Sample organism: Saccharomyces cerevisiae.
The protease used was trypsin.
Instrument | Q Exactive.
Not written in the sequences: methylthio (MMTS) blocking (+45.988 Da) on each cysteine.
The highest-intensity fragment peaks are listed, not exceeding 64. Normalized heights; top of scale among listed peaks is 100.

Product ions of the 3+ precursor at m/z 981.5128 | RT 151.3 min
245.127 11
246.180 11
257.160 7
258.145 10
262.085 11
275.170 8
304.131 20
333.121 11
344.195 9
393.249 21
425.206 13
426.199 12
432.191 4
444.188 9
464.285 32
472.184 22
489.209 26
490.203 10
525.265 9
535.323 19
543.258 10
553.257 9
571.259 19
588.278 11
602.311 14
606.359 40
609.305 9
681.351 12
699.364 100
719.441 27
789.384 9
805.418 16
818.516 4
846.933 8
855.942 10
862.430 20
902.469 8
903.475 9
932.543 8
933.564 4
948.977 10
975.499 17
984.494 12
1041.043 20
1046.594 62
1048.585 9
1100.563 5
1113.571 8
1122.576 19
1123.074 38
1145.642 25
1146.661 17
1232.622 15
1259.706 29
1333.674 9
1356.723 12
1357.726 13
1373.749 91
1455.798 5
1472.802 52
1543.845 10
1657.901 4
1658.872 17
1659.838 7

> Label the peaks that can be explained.
y(2) 275.170 | y(5) 602.311 | y(6) 699.364 | y(7) 862.430 | y(8) 975.499 | y(10) 1232.622 | y(11) 1333.674 | b(6) 789.384 | b(7) 902.469 | b(11) 1357.726 | b(13)(2+) 805.418 | b(14)(2+) 855.942 | b(15)(2+) 948.977 | b(16)(2+) 984.494 | b(17)(2+) 1041.043 | b(18)(2+) 1122.576 | y(2)-H2O 257.160 | y(2)-NH3 258.145 | y(6)-H2O 681.351 | b(4)-H2O 543.258 | b(14)-H2O(2+) 846.933 | b(18)-H2O(2+) 1113.571 | internal-PPTEQ 553.257 | b(7)+i 903.475 | b(18)(2+)+i 1123.074

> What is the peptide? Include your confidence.
RQEFVEIKDIVDHTWALYPPTEQK
Confidence in the match: fairly high

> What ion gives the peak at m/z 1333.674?
The signal at m/z 1333.674 corresponds to y(11), namely the last 11 residues (TWALYPPTEQK), charge 1+.

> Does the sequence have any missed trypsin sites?
Missed cleavages: 2; C-terminal to R1 and K8.

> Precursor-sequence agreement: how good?
+6.5 ppm, based on a calculated m/z of 981.5064.

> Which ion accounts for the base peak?
That's y(6) at m/z 699.364, in other words the last 6 residues (PPTEQK), charge 1+.